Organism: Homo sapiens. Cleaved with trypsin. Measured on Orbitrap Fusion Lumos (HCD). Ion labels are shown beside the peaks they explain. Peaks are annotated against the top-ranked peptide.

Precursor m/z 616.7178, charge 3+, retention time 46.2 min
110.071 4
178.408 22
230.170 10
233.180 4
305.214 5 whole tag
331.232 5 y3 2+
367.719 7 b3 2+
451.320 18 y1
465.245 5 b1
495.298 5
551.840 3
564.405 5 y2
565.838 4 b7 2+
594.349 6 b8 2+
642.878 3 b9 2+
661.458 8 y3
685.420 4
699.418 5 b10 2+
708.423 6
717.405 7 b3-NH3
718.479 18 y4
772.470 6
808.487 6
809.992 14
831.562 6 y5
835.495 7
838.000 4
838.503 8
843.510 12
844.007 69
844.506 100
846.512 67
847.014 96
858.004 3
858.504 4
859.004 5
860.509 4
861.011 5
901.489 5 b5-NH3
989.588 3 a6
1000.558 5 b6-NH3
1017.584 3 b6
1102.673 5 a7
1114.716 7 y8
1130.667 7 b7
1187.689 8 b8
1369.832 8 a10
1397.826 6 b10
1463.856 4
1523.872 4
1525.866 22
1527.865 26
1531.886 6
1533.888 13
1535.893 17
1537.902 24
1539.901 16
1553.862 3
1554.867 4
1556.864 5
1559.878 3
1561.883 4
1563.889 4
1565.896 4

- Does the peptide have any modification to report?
  Reportable modification: yes; a TMTpro tag on the N-terminus, carbamidomethylation on C1 and a TMTpro tag on K11.

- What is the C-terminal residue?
  The residue is lysine (K).

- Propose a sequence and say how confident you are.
    (+304.21)-C(+57.02)IRPSVLGPLK(+304.21) 99%